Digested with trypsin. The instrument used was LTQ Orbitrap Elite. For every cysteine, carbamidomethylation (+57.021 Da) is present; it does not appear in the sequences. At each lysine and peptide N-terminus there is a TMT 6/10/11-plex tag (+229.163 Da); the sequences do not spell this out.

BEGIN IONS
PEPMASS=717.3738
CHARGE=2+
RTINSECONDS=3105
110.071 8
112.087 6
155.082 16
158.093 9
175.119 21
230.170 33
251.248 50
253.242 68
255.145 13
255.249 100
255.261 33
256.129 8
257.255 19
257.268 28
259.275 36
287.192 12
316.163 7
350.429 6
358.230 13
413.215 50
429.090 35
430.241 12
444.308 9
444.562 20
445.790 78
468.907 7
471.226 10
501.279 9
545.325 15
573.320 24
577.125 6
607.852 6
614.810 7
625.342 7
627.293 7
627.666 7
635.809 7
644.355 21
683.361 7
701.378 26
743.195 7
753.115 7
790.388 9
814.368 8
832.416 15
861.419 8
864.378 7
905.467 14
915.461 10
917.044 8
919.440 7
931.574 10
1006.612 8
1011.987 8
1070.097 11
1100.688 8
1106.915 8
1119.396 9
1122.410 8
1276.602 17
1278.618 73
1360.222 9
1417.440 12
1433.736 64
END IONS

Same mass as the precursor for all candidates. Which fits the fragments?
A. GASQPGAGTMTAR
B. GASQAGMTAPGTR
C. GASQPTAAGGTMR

B, GASQAGMTAPGTR. Count the b and y ions that match: 5 for A, 11 for B and 5 for C.

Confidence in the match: near certain, 99%
Identified fragments: {"112.087": "immonium R-NH3", "158.093": "y1-NH3", "175.119": "y1", "230.170": "cleaved tag", "256.129": "internal PGT", "287.192": "b1", "316.163": "y3-NH3", "358.230": "b2", "413.215": "y4-NH3", "430.241": "y4", "501.279": "y5", "545.325": "a4", "573.320": "b4", "644.355": "b5", "683.361": "b6-H2O", "701.378": "b6", "790.388": "y8", "832.416": "b7", "861.419": "y9", "915.461": "b8-H2O", "1433.736": "parent"}